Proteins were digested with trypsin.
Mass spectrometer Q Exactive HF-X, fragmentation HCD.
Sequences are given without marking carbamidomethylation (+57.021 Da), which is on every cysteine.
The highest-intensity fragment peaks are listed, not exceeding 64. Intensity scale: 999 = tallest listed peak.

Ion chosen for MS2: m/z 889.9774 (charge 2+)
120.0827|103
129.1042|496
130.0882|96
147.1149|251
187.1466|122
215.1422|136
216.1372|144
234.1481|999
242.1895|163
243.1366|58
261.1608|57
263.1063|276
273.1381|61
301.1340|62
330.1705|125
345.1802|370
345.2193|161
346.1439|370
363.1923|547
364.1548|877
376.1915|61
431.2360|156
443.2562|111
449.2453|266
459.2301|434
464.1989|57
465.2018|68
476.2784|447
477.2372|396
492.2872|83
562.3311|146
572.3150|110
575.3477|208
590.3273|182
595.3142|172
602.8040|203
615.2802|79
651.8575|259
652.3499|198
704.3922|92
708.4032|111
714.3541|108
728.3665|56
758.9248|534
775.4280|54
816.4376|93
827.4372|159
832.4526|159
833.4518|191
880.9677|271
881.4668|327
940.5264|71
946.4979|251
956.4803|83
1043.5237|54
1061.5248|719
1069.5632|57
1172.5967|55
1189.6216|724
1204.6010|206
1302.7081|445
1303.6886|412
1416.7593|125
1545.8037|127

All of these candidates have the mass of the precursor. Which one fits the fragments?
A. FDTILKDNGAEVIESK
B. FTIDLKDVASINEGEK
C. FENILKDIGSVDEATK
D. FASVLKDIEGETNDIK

Answer: A

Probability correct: 99%
Peak assignments:
y2+ 234.1481
b3+ 364.1548
y11+ 1189.6216
y10+ 1061.5248
y3+ 363.1923
y14++ 758.9248
y1-H2O+ 129.1042
y4+ 476.2784
y12+ 1302.7081
b4-H2O+ 459.2301
b4+ 477.2372
y3-H2O+ 345.1802
b3-H2O+ 346.1439
parent-NH3++ 881.4668
b2+ 263.1063
parent-H2O++ 880.9677
a4+ 449.2453
y12++ 651.8575
y1+ 147.1149
y9+ 946.4979
y5+ 575.3477
b11+ 1204.6010
b11++ 602.8040
b7+ 833.4518
b5+ 590.3273
y11++ 595.3142
int. LK 242.1895
y8+ 832.4526
a5+ 562.3311
y2-H2O+ 216.1372
int. TI 215.1422
b14+ 1545.8037
int. DTI 330.1705
b13+ 1416.7593
int. TI-CO 187.1466
int. DTIL 443.2562
y13++ 708.4032
b5-H2O+ 572.3150
F immonium 120.0827
y1-NH3+ 130.0882
y15++ 816.4376
y6+ 704.3922
int. IE 243.1366
y11-NH3+ 1172.5967
y10-H2O+ 1043.5237
y7+ 775.4280